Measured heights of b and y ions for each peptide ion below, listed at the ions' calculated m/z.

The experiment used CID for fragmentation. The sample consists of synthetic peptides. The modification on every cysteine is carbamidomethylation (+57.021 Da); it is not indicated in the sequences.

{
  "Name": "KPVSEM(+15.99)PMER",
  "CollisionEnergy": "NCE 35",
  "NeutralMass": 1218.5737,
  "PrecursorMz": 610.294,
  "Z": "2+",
  "mass_to_charge": [175.12,226.15,271.15,304.16,325.22,340.15,344.67,393.20,404.67,412.26,435.20,448.19,458.72,523.24,532.25,541.30,546.25,679.29,688.33,785.39,808.33,895.36,916.43,994.43,1045.47,1091.49],
  "I": [81,82,14,22,41,49,12,24,77,76,20,28,84,73,400,198,999,129,91,9,54,417,33,174,184,388],
  "ion": ["y1","b2","b5++","y2","b3","y5++","b6++","b7++","y6++","b4","y3","y7++","b8++","b9++","y4","b5","y9++","y5","b6","b7","y6","y7","b8","y8","b9","y9"]
}

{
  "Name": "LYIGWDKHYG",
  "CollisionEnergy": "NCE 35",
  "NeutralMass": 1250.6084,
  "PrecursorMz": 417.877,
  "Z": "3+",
  "mass_to_charge": [239.10,252.63,277.15,310.15,376.16,390.24,403.19,431.70,447.26,488.24,504.26,507.26,569.77,588.80,619.28,748.37,805.36,862.38,876.46],
  "I": [26,4,182,4,8,22,27,112,2,999,17,21,373,11,8,3,2,5,1],
  "ion": ["y2","y4++","b2","y5++","y3","b3","y6++","y7++","b4","y8++","y4","b8++","y9++","b9++","y5","b6","y6","y7","b7"]
}

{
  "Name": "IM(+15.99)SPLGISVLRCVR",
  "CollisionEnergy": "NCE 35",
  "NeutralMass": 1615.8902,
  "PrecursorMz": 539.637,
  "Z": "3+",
  "mass_to_charge": [175.12,217.61,261.13,274.19,348.16,352.21,401.74,434.22,445.21,445.26,501.80,530.31,558.30,590.32,592.35,615.32,635.38,672.36,678.89,703.40,721.90,728.40,752.41,802.47,815.43,889.50,914.50,1002.59,1027.59,1183.69,1269.75],
  "I": [6,4,75,2,33,2,5,4,15,15,71,122,15,4,3,7,166,16,999,35,8,7,154,2,1,1,3,1,1,2,1],
  "ion": ["y1","y3++","b2","y2","b3","y5++","y6++","y3","b4","y7++","y8++","y9++","b5","y4","b11++","b6","y11++","b12++","y12++","y5","b13++","b7","y13++","y6","b8","y7","b9","y8","b10","b11","y11"]
}

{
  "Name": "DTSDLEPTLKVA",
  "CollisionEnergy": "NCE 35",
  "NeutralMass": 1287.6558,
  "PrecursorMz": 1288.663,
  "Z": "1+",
  "mass_to_charge": [419.14,430.30,531.35,532.22,628.40,661.27,757.45,758.32,859.37,870.53,972.45,985.56,1072.59,1100.55,1173.64,1199.62],
  "I": [6,9,3,20,364,89,29,9,50,142,261,33,39,57,280,999],
  "ion": ["b4","y4","y5","b5","y6","b6","y7","b7","b8","y8","b9","y9","y10","b10","y11","b11"]
}

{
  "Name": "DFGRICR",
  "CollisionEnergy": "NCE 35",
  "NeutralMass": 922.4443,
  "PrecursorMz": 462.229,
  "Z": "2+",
  "mass_to_charge": [175.12,263.10,295.16,302.67,320.12,331.18,335.15,375.17,404.72,448.23,476.23,589.31,604.33,661.36,749.34,808.42],
  "I": [20,6,1,3,2,18,10,7,999,23,7,5,1,3,20,1],
  "ion": ["y1","b2","b5++","y4++","b3","y5++","y2","b6++","y6++","y3","b4","b5","y4","y5","b6","y6"]
}

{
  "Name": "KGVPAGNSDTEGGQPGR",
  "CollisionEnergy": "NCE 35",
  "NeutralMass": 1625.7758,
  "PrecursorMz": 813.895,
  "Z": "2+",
  "mass_to_charge": [232.14,285.19,329.19,356.19,382.24,453.28,457.25,510.30,514.27,528.75,557.26,559.25,571.29,585.77,587.76,623.28,624.35,649.80,671.80,698.33,700.34,711.38,721.34,749.85,801.38,826.41,916.41,927.45,1003.44,1056.50,1113.52,1117.49,1170.54,1174.51,1245.55,1298.60,1342.60,1395.65,1441.67,1452.67,1498.69],
  "I": [3,83,216,5,16,37,20,24,47,2,1,6,316,4,11,13,34,3,999,4,76,20,157,68,407,190,104,19,155,149,21,87,28,253,109,143,906,2,17,13,70],
  "ion": ["y2","b3","y3","b8++","b4","b5","y4","b6","y5","b11++","b12++","y11++","y6","b13++","y12++","y13++","b7","b14++","y14++","b15++","y7","b8","y15++","y16++","y8","b9","y9","b10","y10","b11","b12","y11","b13","y12","y13","b14","y14","b15","y15","b16","y16"]
}

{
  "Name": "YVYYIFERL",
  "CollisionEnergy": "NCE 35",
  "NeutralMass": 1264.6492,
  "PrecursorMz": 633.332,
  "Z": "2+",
  "mass_to_charge": [263.14,288.20,339.20,417.25,420.73,426.20,502.27,564.31,567.78,589.27,677.40,702.35,840.46,849.42,978.46,1003.52,1102.59,1134.56],
  "I": [322,60,2,132,2,215,216,596,522,243,390,264,437,72,43,999,10,41],
  "ion": ["b2","y2","y5++","y3","y6++","b3","y7++","y4","b8++","b4","y5","b5","y6","b6","b7","y7","y8","b8"]
}

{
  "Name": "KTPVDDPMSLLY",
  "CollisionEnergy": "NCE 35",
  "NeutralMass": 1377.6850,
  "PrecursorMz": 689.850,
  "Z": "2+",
  "mass_to_charge": [230.15,295.17,327.20,377.19,408.25,426.27,486.23,495.28,541.30,542.77,599.31,626.32,656.33,723.37,753.38,838.40,884.42,953.43,971.45,1052.50,1084.53,1149.55,1197.62,1250.60],
  "I": [10,84,1,1,14,12,11,11,39,207,999,1,57,51,2,16,30,19,37,7,254,39,58,1],
  "ion": ["b2","y2","b3","b7++","y3","b4","b9++","y4","b5","b10++","b11++","y5","b6","y6","b7","y7","b8","y8","b9","y9","b10","y10","b11","y11"]
}

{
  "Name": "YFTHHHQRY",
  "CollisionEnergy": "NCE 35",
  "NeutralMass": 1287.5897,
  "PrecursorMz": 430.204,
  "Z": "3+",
  "mass_to_charge": [182.08,302.15,311.14,338.18,370.68,412.19,412.19,439.21,466.24,489.74,549.25,554.27,563.27,603.30,686.30,740.36,823.36],
  "I": [111,19,156,41,179,815,815,40,52,999,26,230,634,31,44,43,14],
  "ion": ["y1","y4++","b2","y2","y5++","b6++","b3","y6++","y3","y7++","b4","b8++","y8++","y4","b5","y5","b6"]
}

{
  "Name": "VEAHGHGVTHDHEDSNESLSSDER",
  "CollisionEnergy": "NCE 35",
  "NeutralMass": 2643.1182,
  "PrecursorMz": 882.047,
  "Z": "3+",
  "mass_to_charge": [297.13,304.16,353.67,397.19,437.21,494.24,506.22,513.25,570.76,593.25,631.29,639.29,684.28,688.32,703.81,706.34,752.81,761.33,787.38,793.37,804.84,810.32,861.86,888.43,922.41,926.39,929.38,978.91,1007.42,1025.49,1026.44,1036.45,1069.96,1104.46,1113.48,1123.49,1140.52,1170.99,1172.99,1235.51,1238.51,1277.58,1367.56,1406.62,1504.61,1521.65,1608.68,1756.70],
  "I": [6,280,7,3,51,53,15,18,49,102,106,151,11,42,142,86,457,314,160,322,83,80,77,5,49,168,105,62,301,30,60,48,39,389,6,382,303,999,82,163,137,10,132,5,55,7,9,5],
  "ion": ["y5++","y2","y6++","y7++","b4","b5","y4","b10++","b11++","y5","b6","b12++","y12++","b7","b13++","y6","y13++","b14++","b8","y7","b15++","y14++","b16++","b9","y8","b17++","y16++","y17++","y18++","b10","b19++","y9","b20++","y20++","b21++","y10","b11","b22++","y21++","b23++","y11","b12","y12","b13","y13","b14","b15","y15"]
}

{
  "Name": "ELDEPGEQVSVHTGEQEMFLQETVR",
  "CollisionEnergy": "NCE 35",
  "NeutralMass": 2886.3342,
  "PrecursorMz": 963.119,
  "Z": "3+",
  "mass_to_charge": [274.19,358.16,373.21,375.24,487.20,504.28,512.27,584.26,632.34,641.28,705.34,711.33,745.42,770.32,784.37,852.90,868.39,892.49,898.38,902.44,932.91,945.95,995.49,997.45,998.43,1023.53,1059.52,1071.97,1084.48,1124.04,1128.51,1152.55,1152.57,1183.55,1192.54,1201.08,1257.06,1265.60,1280.63,1307.58,1320.61,1323.11,1357.12,1379.65,1409.67,1421.65,1466.69,1478.68,1567.74,1607.72,1704.80,1890.90],
  "I": [3,3,3,9,30,33,6,4,68,10,8,8,77,19,22,46,35,77,17,21,38,256,84,28,47,57,77,35,9,39,38,85,85,24,68,999,26,70,14,24,11,132,22,7,2,2,6,4,8,5,4,1],
  "ion": ["y2","b3","y6++","y3","b4","y4","y8++","b5","y5","b6","y11++","b13++","y6","b7","y13++","y14++","b16++","y7","b8","y15++","b17++","y16++","y17++","b9","b18++","y8","y18++","b19++","b10","y19++","b20++","y20++","y9","b11","b21++","y21++","b22++","y22++","y10","b23++","b12","y23++","b24++","y24++","y11","b13","y12","b14","y13","b15","y14","y16"]
}

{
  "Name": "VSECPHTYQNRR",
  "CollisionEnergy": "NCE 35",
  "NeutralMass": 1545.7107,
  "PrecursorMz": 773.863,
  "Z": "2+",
  "mass_to_charge": [316.15,331.22,406.17,419.22,445.26,476.18,487.71,487.75,536.28,573.23,573.32,608.76,616.29,680.81,710.29,724.33,736.38,811.34,837.43,974.40,974.49,1071.54,1102.46,1216.51,1231.57,1360.62,1372.61,1447.65],
  "I": [21,11,8,11,10,20,58,58,216,17,17,43,999,127,68,90,39,36,34,60,60,25,31,35,3,3,179,2],
  "ion": ["b3","y2","b7++","y6++","y3","b4","b8++","y7++","y8++","b5","y4","b10++","y9++","y10++","b6","y11++","y5","b7","y6","b8","y7","y8","b9","b10","y9","y10","b11","y11"]
}

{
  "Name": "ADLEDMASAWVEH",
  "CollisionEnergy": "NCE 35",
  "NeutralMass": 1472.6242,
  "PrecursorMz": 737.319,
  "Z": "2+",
  "mass_to_charge": [285.12,300.16,384.19,400.19,429.20,465.71,544.22,570.27,587.75,641.30,644.29,675.27,728.34,746.30,799.37,833.33,904.37,930.41,1045.44,1090.45,1174.48,1189.52,1287.57,1318.56],
  "I": [70,50,475,2,142,2,170,933,29,559,195,488,782,195,999,271,417,371,652,410,216,102,16,44],
  "ion": ["y2","b3","y3","y7++","b4","y8++","b5","y4","y10++","y5","y11++","b6","y6","b7","y7","b8","b9","y8","y9","b10","y10","b11","y11","b12"]
}